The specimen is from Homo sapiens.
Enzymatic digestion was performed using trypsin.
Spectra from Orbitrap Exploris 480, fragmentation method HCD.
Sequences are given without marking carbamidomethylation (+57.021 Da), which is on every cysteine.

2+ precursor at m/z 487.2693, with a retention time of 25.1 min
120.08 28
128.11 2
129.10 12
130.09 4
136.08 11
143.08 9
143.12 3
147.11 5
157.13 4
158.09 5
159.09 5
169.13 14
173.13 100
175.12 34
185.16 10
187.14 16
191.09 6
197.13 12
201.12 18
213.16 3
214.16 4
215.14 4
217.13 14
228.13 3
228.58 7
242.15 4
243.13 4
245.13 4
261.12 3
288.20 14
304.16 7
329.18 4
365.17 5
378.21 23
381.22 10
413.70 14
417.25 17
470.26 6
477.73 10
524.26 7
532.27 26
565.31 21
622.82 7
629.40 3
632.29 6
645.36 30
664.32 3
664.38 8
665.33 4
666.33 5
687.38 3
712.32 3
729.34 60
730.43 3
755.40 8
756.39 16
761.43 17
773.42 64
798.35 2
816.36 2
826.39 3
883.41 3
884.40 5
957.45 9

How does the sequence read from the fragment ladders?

The neutral mass is 972.524 Da for the 2+ precursor at m/z 487.2693.

With water plus a proton (19.018) as the starting point, the y ladder from the C-terminus reads:
y1 175.12: +156.10 = R
y2 304.16: +129.04 = E
y3 417.25: +113.09 = L/I
y4 532.27: +115.02 = D
y5 645.36: +113.09 = L/I
y6 773.42: +128.06 = Q
From the last y ion to the intact peptide (MH+): 200.11 = tentatively L/I + S, or T + V, order unknown

b ions read from the N-terminal end; the starting point is a proton (1.007):
b2 201.12: +200.11 = tentatively L/I + S, or T + V, order unknown
b3 329.18: +128.06 = Q

Reading, N- to C-terminus: <200.11>QLDLER (unresolved stretches are given as masses). I and L are not distinguished.

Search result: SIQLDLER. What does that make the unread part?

Gap 200.11 -> SI (200.116)
Whole peptide: calculated 972.524 Da, measured 972.524.

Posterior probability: 0.99
Peak assignments: y(1)-17 = 158.09, a(2) = 173.13, y(1) = 175.12, b(2) = 201.12, internal IQ-28 = 214.16, internal LE-28 = 215.14, internal IQ = 242.15, internal LE = 243.13, y(2) = 304.16, b(3) = 329.18, y(6)-18^2 = 378.21, y(3) = 417.25, internal IQLD = 470.26, y(4) = 532.27, y(5) = 645.36, y(6)-18 = 755.40, y(6)-17 = 756.39, y(6) = 773.42